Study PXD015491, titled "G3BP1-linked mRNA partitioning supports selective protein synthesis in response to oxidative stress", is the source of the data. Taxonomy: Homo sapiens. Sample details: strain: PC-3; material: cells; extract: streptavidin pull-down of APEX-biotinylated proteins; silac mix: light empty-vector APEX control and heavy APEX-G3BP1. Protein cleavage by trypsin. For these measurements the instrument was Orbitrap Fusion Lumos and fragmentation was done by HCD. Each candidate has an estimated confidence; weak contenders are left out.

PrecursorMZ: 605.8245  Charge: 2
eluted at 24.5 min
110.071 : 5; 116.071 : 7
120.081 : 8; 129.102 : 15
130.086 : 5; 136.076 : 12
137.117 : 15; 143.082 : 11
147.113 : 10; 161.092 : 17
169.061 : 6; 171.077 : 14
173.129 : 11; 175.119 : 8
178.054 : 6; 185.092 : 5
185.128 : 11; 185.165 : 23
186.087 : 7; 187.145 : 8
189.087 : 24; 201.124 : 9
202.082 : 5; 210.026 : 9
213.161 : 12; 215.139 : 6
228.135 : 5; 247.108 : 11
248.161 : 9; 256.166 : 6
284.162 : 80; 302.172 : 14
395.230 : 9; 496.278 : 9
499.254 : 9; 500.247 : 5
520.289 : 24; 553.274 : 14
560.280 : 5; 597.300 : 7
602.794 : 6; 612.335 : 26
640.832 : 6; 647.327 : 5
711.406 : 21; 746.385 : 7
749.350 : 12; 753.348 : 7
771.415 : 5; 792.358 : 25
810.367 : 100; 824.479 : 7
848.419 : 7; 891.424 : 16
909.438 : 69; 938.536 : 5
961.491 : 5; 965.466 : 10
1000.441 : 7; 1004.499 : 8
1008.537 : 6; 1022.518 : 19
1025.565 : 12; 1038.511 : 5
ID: ANSNLVLQADR[+10.0083]
Certainty: 0.90
Molecular formula: C43[13C]6H85N13[15N]4O18; Calculated monoisotopic mass: 1209.6341 Da; Intensity explained: 13%; Backbone bonds with an ion: 7 of 10; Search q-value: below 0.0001; From protein: U5 small nuclear ribonucleoprotein 200 kDa helicase (SNRNP200, O75643); Protein positions: 15-25; Organism: Homo sapiens; Stretches of unproven order: A1-N2, Q8-D10
What each peak is: 185.128 [y1], 499.254 [y4], 612.335 [y5], 711.406 [y6], 824.479 [y7], 938.536 [y8], 1025.565 [y9], 186.087 [b2], 500.247 [b5], 1008.537 [y9-NH3], 169.061 [b2-NH3]